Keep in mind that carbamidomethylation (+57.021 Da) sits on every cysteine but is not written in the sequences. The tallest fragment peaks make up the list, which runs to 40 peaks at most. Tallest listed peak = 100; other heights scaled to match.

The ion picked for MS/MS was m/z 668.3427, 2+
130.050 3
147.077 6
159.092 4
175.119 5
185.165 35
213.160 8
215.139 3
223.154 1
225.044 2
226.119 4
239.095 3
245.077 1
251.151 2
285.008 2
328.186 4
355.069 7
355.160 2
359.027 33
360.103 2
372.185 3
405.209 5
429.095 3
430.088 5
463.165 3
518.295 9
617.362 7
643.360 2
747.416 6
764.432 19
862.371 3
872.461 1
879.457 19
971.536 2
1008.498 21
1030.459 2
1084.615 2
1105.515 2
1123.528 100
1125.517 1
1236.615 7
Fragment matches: 1123.528 y9, 185.165 a2, 1008.498 y8, 879.457 y7, 764.432 y6, 518.295 y4, 213.160 b2, 617.362 y5, 1236.615 y10, 405.209 y3, 175.119 y1, 328.186 b3, 215.139 int(LT), 1105.515 y9-H2O, 360.103 int(DED), 245.077 int(DE)
Possible identities:
  VIDEDFVLTER, probability 99%
PTMs: none
Share of listed intensity explained: 70%
Bond coverage: 9 of 10
Precursor neutral mass: 1334.671 Da

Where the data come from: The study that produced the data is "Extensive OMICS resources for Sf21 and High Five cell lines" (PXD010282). The study covers Spodoptera frugiperda and Trichoplusia ni. Experimental condition: strain: High Five; material: cells; extract: tryptic peptides, high pH reversed-phase prefractionated; method: MaxQuant Andromeda peak list, HCD FTMS. For digestion, trypsin was used. Peaks come from MaxQuant's processed lists, in which most multiply charged fragments are given as 1+.